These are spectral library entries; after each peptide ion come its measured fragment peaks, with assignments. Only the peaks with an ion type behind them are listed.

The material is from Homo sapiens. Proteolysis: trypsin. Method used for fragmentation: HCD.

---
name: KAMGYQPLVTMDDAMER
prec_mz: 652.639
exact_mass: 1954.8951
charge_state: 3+
mz_array: [101.071,102.055,104.053,136.076,173.129,175.119,183.149,201.123,205.101,211.144,233.096,310.212,340.164,388.692,435.203,480.191,506.240,545.293,551.265,621.265,661.309,662.297,679.323,736.292,867.330,889.459,968.382,988.533,1049.430,1067.449,1071.554,1089.567]
intensity_array: [0.112,0.031,0.162,0.126,0.028,0.172,0.299,0.083,0.151,0.171,0.035,0.029,0.234,0.154,0.064,0.060,0.357,0.057,0.156,0.302,0.053,0.138,1.000,0.743,0.371,0.366,0.927,0.126,0.062,0.417,0.067,0.035]
assignment: ["imm(Q)","imm(E)","imm(M)","imm(Y)","internal VT-CO","y_1+","internal PL-CO","internal VT","internal TM-CO","internal PL","internal TM","internal PLV","b_6++","b_7++","y_3+","internal MGYQ","y_4+","b_10++","b_5+","y_5+","b_6-H2O+","b_6-NH3+","b_6+","y_6+","y_7+","b_8+","y_8+","b_9+","y_9-H2O+","y_9+","b_10-H2O+","b_10+"]
Assignment confidence: 0.99

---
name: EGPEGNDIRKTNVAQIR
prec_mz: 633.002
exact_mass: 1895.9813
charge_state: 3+
mz_array: [101.071,102.056,127.086,155.082,158.092,159.076,169.060,175.120,199.108,227.102,266.113,284.123,487.296,570.981,599.874,700.410,714.400,742.915,798.431,801.454,807.435]
intensity_array: [0.136,0.156,0.193,0.174,0.085,0.102,0.124,0.702,0.462,0.593,0.427,0.149,0.171,0.331,0.684,0.120,0.141,1.000,0.196,0.094,0.331]
assignment: ["imm(Q)","a_1+","internal GP-CO","internal GP","y_1-NH3+","a_2+","b_2-H2O+","y_1+","internal PE-CO","internal PE","b_3-H2O+","b_3+","y_4+","y_15+++","y_10++","y_6+","y_12++","y_13++","y_14-H2O++","y_7+","y_14++"]
Assignment confidence: 0.99

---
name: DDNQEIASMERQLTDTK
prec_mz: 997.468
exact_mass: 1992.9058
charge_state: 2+
mz_array: [129.103,147.114,230.151,243.110,248.163,345.108,363.189,464.239,473.165,585.182,602.208,715.293,861.494,882.440,924.402,939.952,940.451,988.459,988.965,990.524,1190.593,1208.609,1279.641,1392.718,1521.759,1729.757,1746.753]
intensity_array: [0.085,0.083,0.074,0.060,1.000,0.075,0.087,0.116,0.219,0.084,0.323,0.060,0.102,0.419,0.065,0.114,0.182,0.111,0.365,0.073,0.081,0.237,0.478,0.196,0.097,0.061,0.520]
assignment: ["y_1-H2O+","y_1+","y_2-H2O+","internal NQ","y_2+","b_3+","y_3+","y_4+","b_4+","b_5-NH3+","b_5+","b_6+","y_7+","y_15++","b_16++","y_16++","y_16++ isotope","prec-H2O++","prec-NH3++","y_8+","y_10-H2O+","y_10+","y_11+","y_12+","y_13+","b_15-NH3+","b_15+"]
Assignment confidence: 0.99

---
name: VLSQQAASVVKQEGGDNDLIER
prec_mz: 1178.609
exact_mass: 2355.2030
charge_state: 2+
mz_array: [175.119,185.165,198.087,200.103,213.160,216.098,257.124,300.191,304.162,328.161,344.156,410.239,415.194,417.244,428.249,457.239,530.329,539.283,556.308,609.336,610.320,627.347,645.357,759.399,767.400,785.418,866.470,931.453,956.481,988.469,1072.530,1073.030,1099.505,1117.510,1169.610,1170.105,1227.569,1228.545,1239.702,1245.569,1368.743,1373.664,1454.729,1472.732,1571.798,1658.830,1729.873,1800.915]
intensity_array: [0.338,0.234,0.081,0.122,0.375,0.299,0.152,0.133,0.212,0.082,0.388,0.148,0.224,0.171,0.135,0.169,0.707,0.076,0.198,0.082,0.076,0.149,0.127,0.762,0.134,0.114,0.132,0.099,0.104,0.685,0.213,0.332,0.108,0.404,0.096,0.259,0.085,0.268,0.128,0.515,0.119,1.000,0.080,0.866,0.352,0.629,0.587,0.313]
assignment: ["y_1+","a_2+","internal SQ-H2O","internal QA","b_2+","internal SQ","internal QQ","b_3+","y_2+","internal QQA","internal SQQ","b_4-H2O+","internal SQQA","y_3+","b_4+","internal LSQQ","y_4+","b_5-NH3+","b_5+","b_6-H2O+","b_6-NH3+","b_6+","y_5+","y_6+","b_8-H2O+","b_8+","b_9-H2O+","y_8+","y_18-NH3++","y_9+","y_20++","y_20++ isotope","y_10-H2O+","y_10+","prec-H2O++","prec-NH3++","y_11-H2O+","y_11-NH3+","b_12+","y_11+","b_13+","y_12+","y_13-H2O+","y_13+","y_14+","y_15+","y_16+","y_17+"]
Assignment confidence: 0.99